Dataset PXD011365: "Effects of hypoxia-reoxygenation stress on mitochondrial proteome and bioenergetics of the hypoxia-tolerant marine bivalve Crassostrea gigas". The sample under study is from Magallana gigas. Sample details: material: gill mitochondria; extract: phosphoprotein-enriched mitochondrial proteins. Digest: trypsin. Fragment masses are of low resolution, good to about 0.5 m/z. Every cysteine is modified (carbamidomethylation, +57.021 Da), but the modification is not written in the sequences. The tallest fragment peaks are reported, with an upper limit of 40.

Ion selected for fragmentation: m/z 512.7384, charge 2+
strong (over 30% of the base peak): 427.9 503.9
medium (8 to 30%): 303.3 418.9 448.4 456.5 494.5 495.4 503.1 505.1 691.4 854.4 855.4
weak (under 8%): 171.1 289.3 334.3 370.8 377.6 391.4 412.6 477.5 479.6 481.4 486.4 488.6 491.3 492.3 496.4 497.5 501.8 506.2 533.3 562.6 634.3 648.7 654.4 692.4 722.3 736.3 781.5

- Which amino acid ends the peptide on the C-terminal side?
  That is arginine (R).

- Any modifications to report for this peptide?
  Modifications to report: none.

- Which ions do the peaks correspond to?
  303.3 -> y2 +QR; 533.3 -> y4 +DD; 634.3 -> y5 +T; 691.4 -> y6 +G; 854.4 -> y7 +Y; 427.9 -> y7^2+; 477.5 -> y8^2+ +V; 171.1 -> b2 +AV; 334.3 -> b3 +Y; 492.3 -> b5 +GT; 722.3 -> b7 +DD; 418.9 -> y7-H2O^2+; 503.9 -> parent-H2O^2+; 692.4 -> y6 iso1; 855.4 -> y7 iso1

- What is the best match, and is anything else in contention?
  AVYGTDDQR
Reliability: very high

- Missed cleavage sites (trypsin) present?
  No site was missed.

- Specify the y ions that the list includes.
  y2, y4, y5, y6, y7 and y8.

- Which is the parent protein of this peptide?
  Nucleoside diphosphate kinase-like domain-containing protein (A0A8W8NQE0), residues 117 to 125 (other genes whose proteins hold it: 2).

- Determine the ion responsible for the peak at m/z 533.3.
  Identity of m/z 533.3: y4 - the last 4 residues (DDQR), charge 1+.